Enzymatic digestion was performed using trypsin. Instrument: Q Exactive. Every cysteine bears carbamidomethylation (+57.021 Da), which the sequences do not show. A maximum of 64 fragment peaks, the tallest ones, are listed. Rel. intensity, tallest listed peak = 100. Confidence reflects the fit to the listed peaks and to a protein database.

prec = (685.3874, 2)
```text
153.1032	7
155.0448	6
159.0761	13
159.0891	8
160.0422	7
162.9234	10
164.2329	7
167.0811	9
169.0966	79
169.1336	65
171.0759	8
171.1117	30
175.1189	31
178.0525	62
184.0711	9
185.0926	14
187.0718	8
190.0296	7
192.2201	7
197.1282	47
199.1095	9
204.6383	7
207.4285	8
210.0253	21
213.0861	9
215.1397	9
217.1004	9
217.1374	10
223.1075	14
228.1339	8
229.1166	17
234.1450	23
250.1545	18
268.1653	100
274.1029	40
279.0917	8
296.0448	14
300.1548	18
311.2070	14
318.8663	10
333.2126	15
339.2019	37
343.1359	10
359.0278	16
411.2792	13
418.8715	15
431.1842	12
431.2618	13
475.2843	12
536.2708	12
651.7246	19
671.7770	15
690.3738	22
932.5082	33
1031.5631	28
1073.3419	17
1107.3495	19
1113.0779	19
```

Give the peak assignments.
268.1653 = b3; 169.0966 = b2; 339.2019 = b4; 932.5082 = y9; 1031.5631 = y10; 234.1450 = y2; 690.3738 = y7; 300.1548 = int(AVE); 250.1545 = b3-H2O; 333.2126 = y3; 311.2070 = a4; 475.2843 = y5

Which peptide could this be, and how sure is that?
1) APVAVELSQAAVSK - 99%

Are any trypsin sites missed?
None were missed.

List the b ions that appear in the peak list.
b2, b3 and b4.

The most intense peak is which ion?
What appears at m/z 268.1653 is b3, namely the first 3 residues (APV), charge 1+.

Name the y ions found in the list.
y2, y3, y5, y7, y9 and y10.